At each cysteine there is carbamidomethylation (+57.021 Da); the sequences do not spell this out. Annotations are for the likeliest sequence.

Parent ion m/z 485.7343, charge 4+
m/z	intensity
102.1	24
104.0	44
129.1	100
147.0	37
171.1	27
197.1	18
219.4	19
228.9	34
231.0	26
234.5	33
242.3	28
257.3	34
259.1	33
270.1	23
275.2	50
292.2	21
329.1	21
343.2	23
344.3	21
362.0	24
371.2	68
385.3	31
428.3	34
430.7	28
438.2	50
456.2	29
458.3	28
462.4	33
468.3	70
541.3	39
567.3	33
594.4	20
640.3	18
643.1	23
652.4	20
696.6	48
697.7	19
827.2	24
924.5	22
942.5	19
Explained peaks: 129.1 y1-18, 371.2 b3, 275.2 y2, 438.2 y3, 696.6 y5, 104.0 immonium M, 541.3 b5, 147.0 y1, 257.3 y2-18, 567.3 y4, 242.3 b2, 827.2 y6, 343.2 a3, 924.5 y7-17, 594.4 y9^2, 697.7 y5 iso1
Rank 1: LKEIGPDDMNMEEYKK - very high, 99%
PTMs: none; Chemical formula: C83H134N20O29S2; Calculated monoisotopic mass: 1938.9067 Da; Intensity explained: 49%; Cleavages seen: 10 of 15; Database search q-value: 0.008; Observed mass: 1938.908 Da; Stretches of unproven order: L1-K2, I4-G5, P6-D7, D8-N10

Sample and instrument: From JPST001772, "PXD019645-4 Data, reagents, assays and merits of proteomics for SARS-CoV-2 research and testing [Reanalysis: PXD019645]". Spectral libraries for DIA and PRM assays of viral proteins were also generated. Cleavage enzyme: trypsin. What were the spectra measured on? Orbitrap Fusion Lumos. Fragment m/z values are accurate only to about 0.5.